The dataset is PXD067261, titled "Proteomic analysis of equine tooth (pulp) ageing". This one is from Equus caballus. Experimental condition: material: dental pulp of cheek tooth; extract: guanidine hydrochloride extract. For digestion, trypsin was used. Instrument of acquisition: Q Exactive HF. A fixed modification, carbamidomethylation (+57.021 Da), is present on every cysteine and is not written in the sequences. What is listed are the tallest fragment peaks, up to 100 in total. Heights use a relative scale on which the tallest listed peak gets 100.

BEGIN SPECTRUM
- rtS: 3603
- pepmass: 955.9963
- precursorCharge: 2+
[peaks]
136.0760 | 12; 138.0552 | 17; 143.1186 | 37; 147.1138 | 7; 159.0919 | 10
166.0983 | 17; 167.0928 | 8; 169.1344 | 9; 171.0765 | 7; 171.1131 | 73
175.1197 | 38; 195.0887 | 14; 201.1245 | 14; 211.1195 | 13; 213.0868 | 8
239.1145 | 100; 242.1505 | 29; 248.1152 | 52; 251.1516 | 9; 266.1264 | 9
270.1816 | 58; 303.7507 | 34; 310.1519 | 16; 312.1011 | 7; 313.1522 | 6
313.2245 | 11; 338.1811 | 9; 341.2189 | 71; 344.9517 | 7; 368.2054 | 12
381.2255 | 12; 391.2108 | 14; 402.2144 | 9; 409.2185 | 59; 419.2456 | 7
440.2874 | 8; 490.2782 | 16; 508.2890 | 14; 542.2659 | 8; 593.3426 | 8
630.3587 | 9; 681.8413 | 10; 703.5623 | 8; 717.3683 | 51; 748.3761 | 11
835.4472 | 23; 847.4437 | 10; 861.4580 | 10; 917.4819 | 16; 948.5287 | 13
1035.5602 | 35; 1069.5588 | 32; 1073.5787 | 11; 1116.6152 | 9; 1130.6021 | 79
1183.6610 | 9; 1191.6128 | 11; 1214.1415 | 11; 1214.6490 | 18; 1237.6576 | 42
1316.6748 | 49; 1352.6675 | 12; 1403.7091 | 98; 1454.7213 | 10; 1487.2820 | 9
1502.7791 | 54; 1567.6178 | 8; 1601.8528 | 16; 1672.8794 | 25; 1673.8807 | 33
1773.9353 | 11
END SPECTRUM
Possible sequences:
  HTAVVSWGGVSIPNSPFR [99%]
PTMs: none
Molecular formula: C87H131N25O24
Theoretical neutral mass: 1909.9799 Da
Bond coverage: 12 of 17
Taxon: Equus caballus
Neutral mass: 1909.978 Da
Order taken from the database: G9-V10, S11-I12, P13-S15, P16-F17
Marked peaks: 239.1145 b2+ | 1403.7091 y13+ | 1130.6021 y11+ | 171.1131 AV internal | 409.2185 b4+ | 270.1816 AVV internal | 1502.7791 y14+ | 717.3683 y6+ | 1316.6748 y12+ | 175.1197 y1+ | 143.1186 AV-CO internal | 1673.8807 y16+ 13C | 1672.8794 y16+ | 490.2782 b5-H2O+ | 310.1519 b3+ | 917.4819 y8+ | 1601.8528 y15+ | 508.2890 b5+ | 201.1245 SI internal | 391.2108 b4-H2O+ | 211.1195 a2+ | 381.2255 a4+ | 1073.5787 y10+ | 1773.9353 y17+ | 159.0919 imm W | 402.2144 y3-NH3+ | 419.2456 y3+